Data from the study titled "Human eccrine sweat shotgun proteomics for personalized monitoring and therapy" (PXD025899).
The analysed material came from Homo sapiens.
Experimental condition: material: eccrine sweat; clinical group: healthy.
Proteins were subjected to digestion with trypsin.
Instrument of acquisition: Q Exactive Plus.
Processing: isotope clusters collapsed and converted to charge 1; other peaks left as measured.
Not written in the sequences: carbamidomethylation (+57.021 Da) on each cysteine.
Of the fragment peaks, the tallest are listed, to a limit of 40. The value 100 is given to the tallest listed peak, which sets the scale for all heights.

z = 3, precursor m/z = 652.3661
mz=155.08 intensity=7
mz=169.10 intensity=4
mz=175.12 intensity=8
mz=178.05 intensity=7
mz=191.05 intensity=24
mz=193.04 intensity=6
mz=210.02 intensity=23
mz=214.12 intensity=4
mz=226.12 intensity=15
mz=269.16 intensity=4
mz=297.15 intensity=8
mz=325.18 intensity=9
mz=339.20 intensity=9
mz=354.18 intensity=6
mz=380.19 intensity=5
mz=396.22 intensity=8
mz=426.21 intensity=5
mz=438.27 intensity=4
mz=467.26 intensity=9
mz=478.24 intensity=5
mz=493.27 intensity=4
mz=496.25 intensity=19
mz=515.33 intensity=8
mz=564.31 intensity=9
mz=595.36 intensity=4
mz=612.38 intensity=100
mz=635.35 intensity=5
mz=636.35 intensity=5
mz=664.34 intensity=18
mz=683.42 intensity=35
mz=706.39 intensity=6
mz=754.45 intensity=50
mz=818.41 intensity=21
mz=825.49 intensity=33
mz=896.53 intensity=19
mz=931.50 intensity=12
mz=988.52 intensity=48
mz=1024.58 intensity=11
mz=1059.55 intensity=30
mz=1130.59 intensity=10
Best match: AGPAGAAPAPGLGAAAAAPGALVR, high, 99%
Chemical formula: C86H143N27O25 | Explained intensity: 85% | Bond coverage: 15 of 23 | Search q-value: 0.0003 | Order taken from the database: A1-P3, P8-A9, P10-G11, G20-V23
Peak assignments:
mz,ion
175.12,y1
515.33,y5
612.38,y6
683.42,y7
754.45,y8
825.49,y9
896.53,y10
1024.58,y12
226.12,b3
297.15,b4
354.18,b5
496.25,b7
664.34,b9
818.41,b11
931.50,b12
988.52,b13
1059.55,b14
1130.59,b15
595.36,y6-NH3
478.24,b7-H2O
269.16,a4
155.08,internal-GP
169.10,internal-PA
214.12,internal-AAA
325.18,internal-PGLG
339.20,internal-APGL
396.22,internal-PGLGA
438.27,internal-PGALV
467.26,internal-PGLGAA
493.27,internal-PAPGLG